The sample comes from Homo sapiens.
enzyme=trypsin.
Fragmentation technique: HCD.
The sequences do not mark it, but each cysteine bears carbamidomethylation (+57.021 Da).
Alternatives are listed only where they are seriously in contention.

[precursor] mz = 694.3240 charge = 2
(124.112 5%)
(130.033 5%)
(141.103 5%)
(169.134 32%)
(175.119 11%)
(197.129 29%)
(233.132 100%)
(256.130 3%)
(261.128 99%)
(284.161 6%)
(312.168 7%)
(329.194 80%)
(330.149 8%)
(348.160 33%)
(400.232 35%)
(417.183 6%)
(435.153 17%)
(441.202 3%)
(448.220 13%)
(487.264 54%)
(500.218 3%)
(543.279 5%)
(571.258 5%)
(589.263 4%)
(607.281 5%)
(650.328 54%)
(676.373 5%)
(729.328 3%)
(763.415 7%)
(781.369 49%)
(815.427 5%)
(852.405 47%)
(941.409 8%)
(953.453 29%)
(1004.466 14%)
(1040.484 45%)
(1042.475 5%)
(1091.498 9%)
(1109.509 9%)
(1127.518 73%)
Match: M(ox)LSSTAMYSAPGR (very strong, 99%)
Modifications: oxidation on M1; Molecular formula: C57H94N16O20S2; Calculated mass: 1386.6272 Da; Precursor error: +4.5 ppm; Explained intensity: 85%; Backbone bonds with an ion: 10 of 12; Source protein: Proteasome subunit beta type-1 (PSMB1, P20618); Protein positions: 1-13; Order taken from the database: M1-L2, P11-G12
Peak labels:
(124.112 5%) "?"
(130.033 5%) "?"
(141.103 5%) "?"
(169.134 32%) "?"
(175.119 11%) "y(1)"
(197.129 29%) "b(2)-CH4SO"
(233.132 100%) "a(2)"
(256.130 3%) "SAP internal"
(261.128 99%) "b(2)"
(284.161 6%) "b(3)-CH4SO"
(312.168 7%) "y(3)-NH3"
(329.194 80%) "y(3)"
(330.149 8%) "b(3)-H2O"
(348.160 33%) "b(3)"
(400.232 35%) "y(4)"
(417.183 6%) "b(4)-H2O"
(435.153 17%) "?"
(441.202 3%) "?"
(448.220 13%) "?"
(487.264 54%) "y(5)"
(500.218 3%) "?"
(543.279 5%) "b(6)-CH4SO"
(571.258 5%) "?"
(589.263 4%) "b(6)-H2O"
(607.281 5%) "b(6)"
(650.328 54%) "y(6)"
(676.373 5%) "?"
(729.328 3%) "?"
(763.415 7%) "?"
(781.369 49%) "y(7)"
(815.427 5%) "?"
(852.405 47%) "y(8)"
(941.409 8%) "?"
(953.453 29%) "y(9)"
(1004.466 14%) "?"
(1040.484 45%) "y(10)"
(1042.475 5%) "?"
(1091.498 9%) "?"
(1109.509 9%) "y(11)-H2O"
(1127.518 73%) "y(11)"